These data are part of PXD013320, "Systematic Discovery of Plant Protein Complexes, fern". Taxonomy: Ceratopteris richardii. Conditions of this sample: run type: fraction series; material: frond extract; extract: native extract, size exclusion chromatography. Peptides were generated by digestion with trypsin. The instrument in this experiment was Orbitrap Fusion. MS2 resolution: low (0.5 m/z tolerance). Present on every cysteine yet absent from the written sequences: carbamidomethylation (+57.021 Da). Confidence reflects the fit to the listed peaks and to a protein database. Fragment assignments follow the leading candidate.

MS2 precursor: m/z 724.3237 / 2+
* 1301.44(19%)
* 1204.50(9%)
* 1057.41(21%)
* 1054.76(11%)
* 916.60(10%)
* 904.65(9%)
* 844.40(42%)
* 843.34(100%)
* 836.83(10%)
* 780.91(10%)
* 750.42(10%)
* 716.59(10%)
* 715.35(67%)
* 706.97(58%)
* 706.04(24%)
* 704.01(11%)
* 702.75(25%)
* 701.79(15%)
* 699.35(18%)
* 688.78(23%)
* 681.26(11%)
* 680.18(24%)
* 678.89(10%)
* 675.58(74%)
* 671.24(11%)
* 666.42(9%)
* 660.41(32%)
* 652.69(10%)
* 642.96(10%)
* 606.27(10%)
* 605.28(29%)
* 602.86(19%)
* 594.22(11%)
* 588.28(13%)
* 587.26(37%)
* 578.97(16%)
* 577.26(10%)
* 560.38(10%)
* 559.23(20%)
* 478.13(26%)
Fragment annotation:
478.13 → y4
680.18 → y6 +TT
843.34 → y7 +Y
1204.50 → y10 +M(+15.99)TI
602.86 → y10++
605.28 → b5
1301.44 → b11
587.26 → b5-H2O
577.26 → a5
1057.41 → y9 or b9
715.35 → parent-H2O++
588.28 → b5-H2O M+1
606.27 → b5 M+1
681.26 → y6 M+1
844.40 → y7 M+1
Putative peptide: GWM(+15.99)TIYTTSDEK
Conf.: 99%
Alternative assignments: none
PTMs: oxidation on M3 | Explained intensity: 49%